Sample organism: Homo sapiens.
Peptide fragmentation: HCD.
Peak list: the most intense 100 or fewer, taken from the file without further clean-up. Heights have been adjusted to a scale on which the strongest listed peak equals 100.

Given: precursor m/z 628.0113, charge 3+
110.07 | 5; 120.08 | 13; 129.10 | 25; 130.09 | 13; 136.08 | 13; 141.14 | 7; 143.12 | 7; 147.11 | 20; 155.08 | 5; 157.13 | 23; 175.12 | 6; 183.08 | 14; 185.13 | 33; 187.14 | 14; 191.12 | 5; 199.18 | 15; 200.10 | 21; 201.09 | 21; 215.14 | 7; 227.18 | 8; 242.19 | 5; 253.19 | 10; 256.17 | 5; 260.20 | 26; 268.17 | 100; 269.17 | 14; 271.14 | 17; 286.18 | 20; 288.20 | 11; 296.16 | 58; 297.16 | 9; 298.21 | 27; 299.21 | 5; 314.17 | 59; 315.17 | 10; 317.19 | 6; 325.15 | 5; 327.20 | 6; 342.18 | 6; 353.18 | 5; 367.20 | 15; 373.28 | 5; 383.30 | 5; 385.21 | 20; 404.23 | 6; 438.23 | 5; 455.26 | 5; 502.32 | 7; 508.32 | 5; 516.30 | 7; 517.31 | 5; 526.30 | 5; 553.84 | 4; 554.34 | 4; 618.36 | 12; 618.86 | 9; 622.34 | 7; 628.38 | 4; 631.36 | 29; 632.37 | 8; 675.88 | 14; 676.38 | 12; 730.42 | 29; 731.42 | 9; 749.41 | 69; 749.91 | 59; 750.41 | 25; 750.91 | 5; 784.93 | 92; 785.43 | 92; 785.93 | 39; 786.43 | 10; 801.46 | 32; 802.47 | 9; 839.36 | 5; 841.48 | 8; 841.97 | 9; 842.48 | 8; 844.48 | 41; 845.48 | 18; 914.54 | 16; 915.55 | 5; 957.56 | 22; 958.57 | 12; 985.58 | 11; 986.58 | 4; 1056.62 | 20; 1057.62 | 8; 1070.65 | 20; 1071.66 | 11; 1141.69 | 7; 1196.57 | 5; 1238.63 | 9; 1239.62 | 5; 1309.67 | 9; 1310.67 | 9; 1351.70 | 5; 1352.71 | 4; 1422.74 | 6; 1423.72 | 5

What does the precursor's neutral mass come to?
Mass (neutral) 1881.012 Da, computed as (m/z − 1.00728) × 3.

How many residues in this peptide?
16 residues in total.

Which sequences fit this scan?
* (+42.01)-GTLAFDEYGRPFLIIK, 0.99

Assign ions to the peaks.
y13++ iso1	785.43
y13++	784.93
y12++	749.41
y12++ iso1	749.91
b3	314.17
b3-H2O	296.16
y13++ iso2	785.93
LA internal	185.13
y2	260.20
y1-H2O	129.10
y12++ iso2	750.41
LA-CO internal	157.13
b2	201.09
a3	286.18
y1	147.11
b4	385.21
LI-CO internal	199.18
b4-H2O	367.20
b2-H2O	183.08
y11++	675.88
y3++	187.14
y1-NH3	130.09
F immonium	120.08
Y immonium	136.08
y11++ iso1	676.38
y10++	618.36
y13++ iso3	786.43
b3 iso1	315.17
b3-H2O iso1	297.16
y10++ iso1	618.86
LI internal	227.18
TL internal	215.14
prec-NH3+++	622.34
y3	373.28
y2-H2O	242.19
y12++ iso3	750.91
y9++ iso1	554.34
y9++	553.84

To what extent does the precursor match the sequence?
Against the calculated m/z of 628.0085, the error is +4.5 ppm.

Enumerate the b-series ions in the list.
b2, b3 and b4.

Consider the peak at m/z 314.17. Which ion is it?
m/z 314.17 corresponds to b3, i.e. the first 3 residues (GTL), charge 1+.

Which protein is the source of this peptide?
T-complex protein 1 subunit epsilon (CCT5, P48643), residues 5 to 20.